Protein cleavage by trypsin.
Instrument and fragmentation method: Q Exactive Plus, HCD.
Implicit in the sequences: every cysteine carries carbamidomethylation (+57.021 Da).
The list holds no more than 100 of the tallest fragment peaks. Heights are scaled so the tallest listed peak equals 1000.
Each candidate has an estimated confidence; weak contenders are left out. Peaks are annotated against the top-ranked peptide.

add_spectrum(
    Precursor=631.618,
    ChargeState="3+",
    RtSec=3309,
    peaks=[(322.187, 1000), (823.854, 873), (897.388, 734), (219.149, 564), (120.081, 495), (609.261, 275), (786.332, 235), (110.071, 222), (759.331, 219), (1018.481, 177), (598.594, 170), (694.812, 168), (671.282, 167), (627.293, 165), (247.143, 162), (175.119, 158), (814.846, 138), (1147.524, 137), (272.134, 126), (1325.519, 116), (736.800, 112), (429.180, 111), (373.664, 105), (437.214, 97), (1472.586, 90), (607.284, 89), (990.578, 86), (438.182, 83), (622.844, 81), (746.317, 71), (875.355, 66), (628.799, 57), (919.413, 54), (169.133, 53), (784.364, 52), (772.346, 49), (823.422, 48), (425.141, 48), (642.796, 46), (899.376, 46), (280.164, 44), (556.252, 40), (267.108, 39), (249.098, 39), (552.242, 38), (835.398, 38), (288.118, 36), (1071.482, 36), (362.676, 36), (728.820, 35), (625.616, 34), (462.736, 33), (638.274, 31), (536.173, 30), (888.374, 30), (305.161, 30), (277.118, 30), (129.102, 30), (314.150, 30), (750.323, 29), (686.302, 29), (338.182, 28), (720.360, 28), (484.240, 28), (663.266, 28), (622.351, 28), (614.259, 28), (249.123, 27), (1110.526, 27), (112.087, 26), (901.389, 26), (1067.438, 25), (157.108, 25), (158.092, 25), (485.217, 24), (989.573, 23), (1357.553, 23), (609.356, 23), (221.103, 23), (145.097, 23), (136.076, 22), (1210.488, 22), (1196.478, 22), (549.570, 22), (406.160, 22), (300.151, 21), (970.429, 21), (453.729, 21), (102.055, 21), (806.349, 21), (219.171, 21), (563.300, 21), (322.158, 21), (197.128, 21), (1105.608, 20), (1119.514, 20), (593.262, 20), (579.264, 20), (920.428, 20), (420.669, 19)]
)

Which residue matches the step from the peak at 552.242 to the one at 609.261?
Gap of 57.019 observed, consistent with residue mass 57.021 for glycine (G).

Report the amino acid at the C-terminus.
R (arginine).

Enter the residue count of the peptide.
15 residues long.

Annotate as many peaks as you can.
322.187,y2
823.854,y13++
897.388,y14++
219.149,a2
120.081,F immonium
609.261,y5
786.332,b13++
110.071,H immonium
759.331,y12++
1018.481,b8
598.594,y14+++
694.812,y11++
247.143,b2
175.119,y1
814.846,y13-H2O++
1147.524,b9
429.180,y7-H2O++
373.664,y6++
437.214,y3
438.182,y7++
746.317,y6
875.355,y7
425.141,HGDD internal
642.796,b10++
267.108,EH internal
249.098,EH-H2O internal
552.242,y4
728.820,b12++
625.616,prec-H2O+++
638.274,y10++
888.374,y14-H2O++
305.161,y2-NH3
277.118,FE internal
750.323,y12-H2O++
686.302,y11-NH3++
249.123,FE-CO internal
112.087,R-NH3 immonium
157.108,y1-H2O
158.092,y1-NH3
549.570,y13+++
406.160,FEE internal
102.055,E immonium

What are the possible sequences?
  VFEEIREDEHGDDFR [99%]